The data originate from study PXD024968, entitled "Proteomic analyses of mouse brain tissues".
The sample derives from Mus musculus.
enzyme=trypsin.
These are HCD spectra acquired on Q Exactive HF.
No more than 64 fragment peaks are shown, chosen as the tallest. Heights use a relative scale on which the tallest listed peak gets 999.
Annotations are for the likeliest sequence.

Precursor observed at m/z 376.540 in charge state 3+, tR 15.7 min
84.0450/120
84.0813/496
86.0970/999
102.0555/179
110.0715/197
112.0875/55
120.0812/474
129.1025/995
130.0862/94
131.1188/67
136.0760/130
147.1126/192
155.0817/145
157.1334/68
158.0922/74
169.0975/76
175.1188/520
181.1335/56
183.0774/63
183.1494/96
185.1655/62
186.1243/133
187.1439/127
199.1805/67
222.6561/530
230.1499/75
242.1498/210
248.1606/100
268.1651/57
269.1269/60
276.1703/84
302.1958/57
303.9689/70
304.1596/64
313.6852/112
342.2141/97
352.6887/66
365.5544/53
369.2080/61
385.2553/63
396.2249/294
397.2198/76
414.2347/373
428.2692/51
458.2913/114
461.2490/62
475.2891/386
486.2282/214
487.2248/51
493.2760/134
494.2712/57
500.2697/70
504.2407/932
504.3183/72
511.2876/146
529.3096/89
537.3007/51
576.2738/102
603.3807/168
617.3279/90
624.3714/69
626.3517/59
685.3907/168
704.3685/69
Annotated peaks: Imm-E-H2O at 84.0450; Imm-K-NH3 at 84.0813; Imm-L/I at 86.0970; Imm-E at 102.0555; Imm-R-NH3 at 112.0875; y(1)-NH3+ at 158.0922; y(1)+ at 175.1188; b(2)+ at 230.1499; y(2)+ at 304.1596; b(4)-H2O+ at 396.2249; b(4)+ at 414.2347; y(4)-H2O+ at 486.2282; b(5)-H2O+ at 493.2760; y(4)+ at 504.2407; b(5)+ at 511.2876; y(5)+ at 617.3279; b(6)+ at 624.3714
Putative IDs:
1) KTPSPIEAER (firm)
Chemical formula: C48H82N14O17
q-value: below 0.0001
Observed mass: 1126.598 Da
Residues the ladder does not order: K1-T2, P3-S4, E7-A8